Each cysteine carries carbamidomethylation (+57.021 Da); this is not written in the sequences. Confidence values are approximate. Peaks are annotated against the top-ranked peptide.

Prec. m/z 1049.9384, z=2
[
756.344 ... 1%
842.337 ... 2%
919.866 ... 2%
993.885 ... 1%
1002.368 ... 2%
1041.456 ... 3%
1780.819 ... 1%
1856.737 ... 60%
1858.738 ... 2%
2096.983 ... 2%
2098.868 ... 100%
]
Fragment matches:
ion	m/z
y7	842.34
y8	1002.37
y16	1856.74
y16-18(2+)	919.87
prec	2098.87
Putative peptide: IEPGVEEEDVCAYDCADK
Est. probability: 60%
Precursor neutral mass: 2097.862 Da

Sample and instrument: Organism: Phytophthora nicotianae. The sample was digested using trypsin. The data come from timsTOF Pro.